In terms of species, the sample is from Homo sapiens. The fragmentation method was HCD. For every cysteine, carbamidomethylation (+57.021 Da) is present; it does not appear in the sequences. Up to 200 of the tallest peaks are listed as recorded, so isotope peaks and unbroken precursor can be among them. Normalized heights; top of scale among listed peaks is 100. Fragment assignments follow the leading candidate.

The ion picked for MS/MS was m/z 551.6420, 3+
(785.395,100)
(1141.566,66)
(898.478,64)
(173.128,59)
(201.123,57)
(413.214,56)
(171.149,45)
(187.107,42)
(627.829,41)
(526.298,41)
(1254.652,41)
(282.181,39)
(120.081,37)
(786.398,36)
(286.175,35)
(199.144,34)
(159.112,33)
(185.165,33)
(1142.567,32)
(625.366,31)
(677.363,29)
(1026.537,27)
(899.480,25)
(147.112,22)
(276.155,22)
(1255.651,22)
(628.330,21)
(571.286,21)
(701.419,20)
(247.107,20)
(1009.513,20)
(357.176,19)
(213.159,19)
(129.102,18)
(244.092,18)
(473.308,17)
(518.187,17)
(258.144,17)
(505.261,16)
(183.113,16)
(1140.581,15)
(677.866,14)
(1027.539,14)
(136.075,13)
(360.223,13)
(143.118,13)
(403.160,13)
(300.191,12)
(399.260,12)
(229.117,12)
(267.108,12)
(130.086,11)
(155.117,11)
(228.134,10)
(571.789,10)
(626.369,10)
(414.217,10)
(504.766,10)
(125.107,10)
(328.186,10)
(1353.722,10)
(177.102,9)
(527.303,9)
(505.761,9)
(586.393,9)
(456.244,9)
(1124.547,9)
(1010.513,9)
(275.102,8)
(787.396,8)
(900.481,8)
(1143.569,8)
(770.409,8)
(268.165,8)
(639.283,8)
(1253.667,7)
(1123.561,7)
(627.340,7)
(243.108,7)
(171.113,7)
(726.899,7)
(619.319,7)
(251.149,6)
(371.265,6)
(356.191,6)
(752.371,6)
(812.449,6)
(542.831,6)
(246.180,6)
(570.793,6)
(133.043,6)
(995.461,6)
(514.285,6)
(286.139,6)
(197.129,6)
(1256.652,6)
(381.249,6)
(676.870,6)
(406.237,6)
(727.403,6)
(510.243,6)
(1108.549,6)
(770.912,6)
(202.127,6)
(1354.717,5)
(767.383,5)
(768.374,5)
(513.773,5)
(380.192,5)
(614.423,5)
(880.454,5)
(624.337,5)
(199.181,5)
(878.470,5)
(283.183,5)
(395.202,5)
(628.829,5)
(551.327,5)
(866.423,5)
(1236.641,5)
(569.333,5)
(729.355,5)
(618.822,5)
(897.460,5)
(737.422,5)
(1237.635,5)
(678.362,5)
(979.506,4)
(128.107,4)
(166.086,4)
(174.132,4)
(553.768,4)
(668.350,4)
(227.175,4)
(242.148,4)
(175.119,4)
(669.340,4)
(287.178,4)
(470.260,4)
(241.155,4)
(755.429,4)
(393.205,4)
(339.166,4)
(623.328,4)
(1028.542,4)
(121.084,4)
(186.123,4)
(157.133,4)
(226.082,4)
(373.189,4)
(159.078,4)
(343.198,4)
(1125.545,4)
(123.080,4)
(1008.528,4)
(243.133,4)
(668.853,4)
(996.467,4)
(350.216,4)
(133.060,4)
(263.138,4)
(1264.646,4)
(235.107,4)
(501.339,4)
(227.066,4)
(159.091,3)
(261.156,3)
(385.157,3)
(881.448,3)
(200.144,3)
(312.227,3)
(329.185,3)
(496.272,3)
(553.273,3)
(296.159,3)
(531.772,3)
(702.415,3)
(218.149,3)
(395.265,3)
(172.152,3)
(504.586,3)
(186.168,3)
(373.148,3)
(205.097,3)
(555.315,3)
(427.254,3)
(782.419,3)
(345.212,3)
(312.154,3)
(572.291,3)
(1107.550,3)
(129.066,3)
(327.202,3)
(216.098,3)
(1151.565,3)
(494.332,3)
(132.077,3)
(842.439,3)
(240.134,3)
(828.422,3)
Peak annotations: y1-H2O 129.102, y1-NH3 130.086, immonium C(cam) 133.043, y1 147.112, int. SV-CO 159.112, int. VV-CO 171.149, int. VV-CO 13C 172.152, a2 173.128, a2 13C 174.132, b2-H2O 183.113, int. VL-CO 185.165, int. VL-CO 13C 186.168, int. SV 187.107, int. VV 199.144, b2 201.123, b2 13C 202.127, int. VL 213.159, int. N[Deamidated]Q-CO 216.098, int. LN[Deamidated] 229.117, int. QL 242.148, int. N[Deamidated]Q 244.092, int. LH 251.149, y2-H2O 258.144, int. HE 267.108, int. SVV-H2O 268.165, y2 276.155, b3-H2O 282.181, b3-H2O 13C 283.183, int. SVV 286.175, int. SVV 13C 287.178, b3 300.191, int. VVL 312.227, int. VLN[Deamidated] 328.186, int. VLH 350.216, int. LN[Deamidated]Q 357.176, a4 371.265, int. LCV 373.189, int. LHE 380.192, b4-H2O 381.249, y6++ 393.205, y3-H2O 395.202, b4 399.260, y3 413.214, y3 13C 414.217, int. VVLN[Deamidated] 427.254, int. VLN[Deamidated]Q 456.244, int. LN[Deamidated]QL 470.260, b5-H2O 494.332, y8-H2O++ 504.766, y8-NH3++ 505.261, y8-NH3++ 13C 505.761, y8++ 513.773, y4 526.298, y4 13C 527.303, y9++ 571.286, y9++ 13C 571.789, y9++ 13C2 572.291, y10-H2O++ 618.822, y10-NH3++ 619.319, y5 625.366, y5 13C 626.369, y10++ 627.829, y10++ 13C 628.330, y10++ 13C2 628.829, y11++ 677.363, y11++ 13C 677.866, y11++ 13C2 678.362, y12++ 726.899, y12++ 13C 727.403, b7-H2O 737.422, b7 755.429, y6-H2O 767.383, y6-NH3 768.374, y13++ 770.409, y13++ 13C 770.912, y6 785.395, y6 13C 786.398, y6 13C2 787.396, y7 898.478, y7 13C 899.480, y7 13C2 900.481, y8-H2O 1008.528, y8-NH3 1009.513, y8-NH3 13C 1010.513, y8 1026.537, y8 13C 1027.539, y8 13C2 1028.542, y9-H2O 1123.561, y9-NH3 1124.547, y9-NH3 13C 1125.545, y9 1141.566, y9 13C 1142.567, y9 13C2 1143.569, y10-H2O 1236.641, y10-H2O 13C 1237.635, y10 1254.652, y10 13C 1255.651, y10 13C2 1256.652, y11 1353.722, y11 13C 1354.717
Putative IDs:
1. LSVVLN[Deamidated]QLCVLHEK - near certain, 98%
Error: +4.5 ppm
Share of listed intensity explained: 73%
Protein match: Albumin (ALB, P02768)
Measured neutral mass: 1651.904 Da
Order taken from the database: none